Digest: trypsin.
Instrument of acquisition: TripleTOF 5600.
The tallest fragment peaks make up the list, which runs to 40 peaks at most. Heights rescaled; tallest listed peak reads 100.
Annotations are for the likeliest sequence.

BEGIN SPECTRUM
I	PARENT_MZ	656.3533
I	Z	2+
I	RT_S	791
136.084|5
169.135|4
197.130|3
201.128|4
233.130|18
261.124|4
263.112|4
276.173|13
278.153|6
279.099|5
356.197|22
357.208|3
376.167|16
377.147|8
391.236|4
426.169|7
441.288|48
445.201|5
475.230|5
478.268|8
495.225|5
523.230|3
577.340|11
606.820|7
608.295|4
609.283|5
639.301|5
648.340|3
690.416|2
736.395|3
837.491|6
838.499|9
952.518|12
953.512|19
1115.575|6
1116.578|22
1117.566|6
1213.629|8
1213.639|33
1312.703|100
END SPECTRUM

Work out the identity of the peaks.
y2 278.153 | y3 391.236 | y4 478.268 | y5 577.340 | y6 690.416 | y7 837.491 | y8 952.518 | y9 1115.575 | y10(2+) 606.820 | b2 197.130 | y2-17 261.124 | a2 169.135

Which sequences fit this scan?
- VPYDFLVSLMK - almost certain

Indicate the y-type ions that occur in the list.
y2, y3, y4, y5, y6, y7, y8, y9 and y10.

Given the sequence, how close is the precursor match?
Calculation gives m/z 656.3545, hence an error of -1.8 ppm.

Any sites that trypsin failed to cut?
No missed sites.